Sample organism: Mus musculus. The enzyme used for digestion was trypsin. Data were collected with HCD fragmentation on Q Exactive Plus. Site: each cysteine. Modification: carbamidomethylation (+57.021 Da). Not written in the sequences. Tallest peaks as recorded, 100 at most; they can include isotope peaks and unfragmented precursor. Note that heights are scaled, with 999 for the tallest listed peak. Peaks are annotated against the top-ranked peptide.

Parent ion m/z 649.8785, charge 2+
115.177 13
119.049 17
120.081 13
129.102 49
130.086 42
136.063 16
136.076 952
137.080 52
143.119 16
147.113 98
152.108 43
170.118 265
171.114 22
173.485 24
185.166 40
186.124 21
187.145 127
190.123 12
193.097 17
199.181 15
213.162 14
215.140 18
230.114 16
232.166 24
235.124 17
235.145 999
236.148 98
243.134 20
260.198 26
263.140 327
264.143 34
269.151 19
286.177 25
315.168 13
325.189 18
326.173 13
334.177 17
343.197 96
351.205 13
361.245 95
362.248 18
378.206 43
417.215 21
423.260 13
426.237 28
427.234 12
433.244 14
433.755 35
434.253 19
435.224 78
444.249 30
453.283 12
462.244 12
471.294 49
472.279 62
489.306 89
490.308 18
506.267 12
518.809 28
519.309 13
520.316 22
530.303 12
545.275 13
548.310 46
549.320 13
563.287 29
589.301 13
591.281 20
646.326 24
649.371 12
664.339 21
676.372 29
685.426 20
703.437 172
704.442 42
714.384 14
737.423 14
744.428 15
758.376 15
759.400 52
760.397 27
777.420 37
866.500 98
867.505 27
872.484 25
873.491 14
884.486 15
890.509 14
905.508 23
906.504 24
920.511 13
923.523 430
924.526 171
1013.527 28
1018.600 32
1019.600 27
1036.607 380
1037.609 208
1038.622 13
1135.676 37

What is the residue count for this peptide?
Its length is 10 residues.

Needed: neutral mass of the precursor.
By the relation M = (m/z − 1.00728) × 2, M is 1297.742 Da.

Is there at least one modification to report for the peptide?
Yes. Modification list: hydroxyisobutyrylation on K6.

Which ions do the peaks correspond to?
m/z 147.113: y1
m/z 260.198: y2
m/z 361.245: y3
m/z 489.306: y4
m/z 703.437: y5
m/z 866.500: y6
m/z 433.755: y6^2
m/z 923.523: y7
m/z 1036.607: y8
m/z 518.809: y8^2
m/z 1135.676: y9
m/z 263.140: b2
m/z 433.244: b4
m/z 129.102: y1-H2O
m/z 130.086: y1-NH3
m/z 471.294: y4-H2O
m/z 472.279: y4-NH3
m/z 685.426: y5-H2O
m/z 905.508: y7-H2O
m/z 906.504: y7-NH3
m/z 1018.600: y8-H2O
m/z 235.145: a2
m/z 143.119: int. LG-CO
m/z 171.114: int. LG
m/z 185.166: int. VL-CO
m/z 187.145: int. TL-CO
m/z 213.162: int. VL
m/z 215.140: int. TL
m/z 230.114: int. QT
m/z 334.177: int. LGY
m/z 343.197: int. K[+86.0368]Q
m/z 378.206: int. YK[+86.0368]
m/z 426.237: int. K[+86.0368]QT-H2O
m/z 435.224: int. GYK[+86.0368]
m/z 444.249: int. K[+86.0368]QT
m/z 548.310: int. LGYK[+86.0368]
m/z 563.287: int. GYK[+86.0368]Q
m/z 136.076: imm(Y)
m/z 137.080: imm(Y) 13C
m/z 236.148: a2 13C
m/z 264.143: b2 13C
m/z 362.248: y3 13C
m/z 434.253: y6^2 13C
m/z 490.308: y4 13C
m/z 519.309: y8^2 13C
m/z 704.442: y5 13C
m/z 867.505: y6 13C
m/z 924.526: y7 13C
m/z 1019.600: y8-H2O 13C
m/z 1037.609: y8 13C

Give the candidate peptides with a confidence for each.
YVLGYK[+86.0368]QTLK (prob. 90%)

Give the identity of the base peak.
It is a2 at m/z 235.145: the first 2 residues (YV), charge 1+, minus CO.

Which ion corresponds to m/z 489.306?
The ion observed at m/z 489.306 is y4. It represents the last 4 residues (QTLK), charge 1+.